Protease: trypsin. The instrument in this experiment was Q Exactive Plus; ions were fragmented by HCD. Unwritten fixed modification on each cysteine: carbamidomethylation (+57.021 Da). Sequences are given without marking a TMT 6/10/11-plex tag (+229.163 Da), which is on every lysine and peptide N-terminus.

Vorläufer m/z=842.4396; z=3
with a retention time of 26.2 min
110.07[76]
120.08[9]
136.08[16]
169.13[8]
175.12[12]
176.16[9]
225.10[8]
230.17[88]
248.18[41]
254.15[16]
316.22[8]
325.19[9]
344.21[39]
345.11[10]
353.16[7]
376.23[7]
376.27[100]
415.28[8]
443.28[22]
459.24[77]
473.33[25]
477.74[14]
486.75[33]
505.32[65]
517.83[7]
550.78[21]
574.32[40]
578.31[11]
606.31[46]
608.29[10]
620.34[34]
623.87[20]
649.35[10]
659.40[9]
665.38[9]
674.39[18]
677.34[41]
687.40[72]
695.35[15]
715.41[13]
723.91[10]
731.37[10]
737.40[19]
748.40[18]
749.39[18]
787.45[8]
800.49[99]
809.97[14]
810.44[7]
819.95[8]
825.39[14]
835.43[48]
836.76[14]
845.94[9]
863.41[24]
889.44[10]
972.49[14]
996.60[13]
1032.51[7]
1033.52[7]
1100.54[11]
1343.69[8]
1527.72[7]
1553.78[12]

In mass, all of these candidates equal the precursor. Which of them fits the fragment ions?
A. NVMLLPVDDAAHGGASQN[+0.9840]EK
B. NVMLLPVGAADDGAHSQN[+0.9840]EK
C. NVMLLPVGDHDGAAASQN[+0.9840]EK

Pick B, NVMLLPVGAADDGAHSQN[+0.9840]EK. Per candidate, the matched b and y ions number 15 for A, 19 for B and 15 for C.

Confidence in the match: 99%
Labelled peaks: 110.07 immonium H, 225.10 internal HS, 230.17 whole tag, 254.15 internal PVG, 316.22 a1, 325.19 internal PVGA, 344.21 b1, 353.16 internal HSQ, 376.27 y1, 415.28 a2, 443.28 b2, 477.74 y6-H2O²⁺, 486.75 y6²⁺, 505.32 y2, 550.78 y8²⁺, 574.32 b3, 608.29 y9²⁺, 620.34 y3, 659.40 a4, 687.40 b4, 731.37 y4-NH3, 748.40 y4, 800.49 b5, 835.43 y5, 836.76 precursor-NH3³⁺, 845.94 b15²⁺, 863.41 y15²⁺, 889.44 b16²⁺, 972.49 y6, 996.60 b7, 1033.52 y18-NH3²⁺, 1100.54 y8